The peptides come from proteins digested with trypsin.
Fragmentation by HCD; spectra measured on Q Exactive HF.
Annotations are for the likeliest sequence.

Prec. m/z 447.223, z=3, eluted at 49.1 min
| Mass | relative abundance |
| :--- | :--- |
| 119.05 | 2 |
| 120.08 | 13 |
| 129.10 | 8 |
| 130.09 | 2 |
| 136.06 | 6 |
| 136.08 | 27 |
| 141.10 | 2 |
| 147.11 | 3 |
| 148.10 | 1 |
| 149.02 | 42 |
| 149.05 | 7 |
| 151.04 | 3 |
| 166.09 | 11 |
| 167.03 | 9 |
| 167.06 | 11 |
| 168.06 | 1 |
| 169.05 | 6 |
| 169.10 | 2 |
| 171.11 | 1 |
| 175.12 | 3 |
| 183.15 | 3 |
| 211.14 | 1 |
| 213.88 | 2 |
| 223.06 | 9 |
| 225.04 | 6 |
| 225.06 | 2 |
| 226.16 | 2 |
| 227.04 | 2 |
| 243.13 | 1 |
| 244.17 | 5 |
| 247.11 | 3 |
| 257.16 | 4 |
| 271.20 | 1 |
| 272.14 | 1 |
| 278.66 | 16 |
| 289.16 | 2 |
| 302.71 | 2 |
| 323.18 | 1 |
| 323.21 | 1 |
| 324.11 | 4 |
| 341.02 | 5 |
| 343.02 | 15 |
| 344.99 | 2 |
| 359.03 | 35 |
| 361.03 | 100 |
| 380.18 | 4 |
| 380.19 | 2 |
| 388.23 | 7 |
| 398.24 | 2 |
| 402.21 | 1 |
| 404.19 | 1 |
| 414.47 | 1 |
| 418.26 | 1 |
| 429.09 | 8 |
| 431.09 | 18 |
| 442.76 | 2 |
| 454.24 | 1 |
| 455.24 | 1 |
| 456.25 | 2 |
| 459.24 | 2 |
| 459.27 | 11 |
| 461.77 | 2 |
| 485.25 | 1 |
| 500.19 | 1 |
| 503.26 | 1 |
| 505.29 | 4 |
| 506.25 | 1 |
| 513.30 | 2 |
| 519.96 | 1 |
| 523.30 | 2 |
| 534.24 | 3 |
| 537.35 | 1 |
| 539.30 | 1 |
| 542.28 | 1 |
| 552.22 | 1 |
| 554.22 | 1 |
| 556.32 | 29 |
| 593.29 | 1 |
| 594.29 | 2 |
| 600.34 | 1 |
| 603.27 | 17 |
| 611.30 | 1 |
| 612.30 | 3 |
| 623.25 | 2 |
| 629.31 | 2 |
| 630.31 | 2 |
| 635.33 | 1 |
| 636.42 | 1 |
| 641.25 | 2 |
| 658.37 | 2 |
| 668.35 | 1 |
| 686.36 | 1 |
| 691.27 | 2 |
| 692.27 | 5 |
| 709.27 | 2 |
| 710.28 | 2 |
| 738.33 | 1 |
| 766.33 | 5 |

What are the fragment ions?
175.12 -> y1 +R; 289.16 -> y2 +N; 388.23 -> y3 +V; 459.27 -> y4 +A; 556.32 -> y5 +P; 278.66 -> y5^2+; 324.11 -> b2 +RS(ph); 534.24 -> b4 +PL; 272.14 -> y2-NH3; 539.30 -> y5-NH3; 323.18 -> b3-H3PO4; 523.30 -> b5-H3PO4; 603.27 -> b5-H2O; 686.36 -> b6-H3PO4; 766.33 -> b6-H2O; 506.25 -> a4; 136.08 -> imm Y

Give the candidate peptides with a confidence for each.
RS(ph)PLSYPAVNR
Certainty: 99%